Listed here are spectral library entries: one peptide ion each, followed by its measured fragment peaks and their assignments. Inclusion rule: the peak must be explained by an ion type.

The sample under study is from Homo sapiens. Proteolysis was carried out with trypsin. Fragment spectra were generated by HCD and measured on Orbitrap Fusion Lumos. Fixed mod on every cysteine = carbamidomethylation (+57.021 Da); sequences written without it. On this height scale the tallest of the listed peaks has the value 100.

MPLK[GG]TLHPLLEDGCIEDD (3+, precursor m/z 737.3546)
183.148	6	int PL-CO
211.145	7	int PL
215.140	8	int TL
227.066	25	int ED-H2O
231.061	18	y2-H2O
243.134	14	int LE
245.076	10	int ED
249.071	69	y2
342.186	11	b3
358.160	8	int LED
360.103	21	y3-H2O
378.115	9	y3
573.329	11	b9++
584.324	7	b4
629.873	19	b10++
694.390	18	b11++
751.905	31	b12++
771.407	7	b13-H2O++
780.421	32	b13++
780.918	48	b13++ 13C
798.466	8	b6
851.426	19	b14-H2O++
860.433	100	b14++
916.970	21	b15++
935.513	28	b7
981.491	13	b16++
1258.744	13	b10
ID confidence: secure

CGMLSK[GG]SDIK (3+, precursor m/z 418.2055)
129.102	49	y1-H2O
130.086	28	y1-NH3
133.042	20	a1
147.112	63	y1
161.073	5	int GM-CO
189.069	5	int GM
190.064	8	a2
201.123	6	int LS
203.066	5	int SD
218.059	55	b2
242.186	10	y2-H2O
260.196	97	y2
312.165	5	int SK[GG]-H2O
321.105	8	a3
330.175	4	int SK[GG]
349.100	100	b3
375.223	12	y3
434.188	6	a4
462.184	9	b4
462.256	44	y4
531.200	5	b5-H2O
704.392	5	y5
791.431	14	y6
ID confidence: secure

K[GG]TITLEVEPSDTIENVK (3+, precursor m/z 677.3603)
201.123	5	int EV-CO
229.119	6	int EV
300.118	8	int PSD
457.276	6	b3
489.268	9	y4
501.759	57	y9++
671.411	17	b5
703.399	11	y6
800.452	68	b6
818.422	15	y7
899.521	27	b7
905.458	29	y8
1002.510	100	y9
1028.561	16	b8
1131.551	8	y10
1132.545	8	y10 13C
ID confidence: secure

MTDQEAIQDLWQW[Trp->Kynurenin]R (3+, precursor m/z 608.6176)
159.091	29	imm. W
175.119	16	y1
244.093	22	int DQ
365.195	15	y2
493.254	40	y3
605.218	17	b5
676.262	37	b6
679.333	100	y4
792.414	34	y5
907.442	74	y6
1018.479	19	y7-NH3
1032.412	18	b9
1035.506	49	y7
ID confidence: probable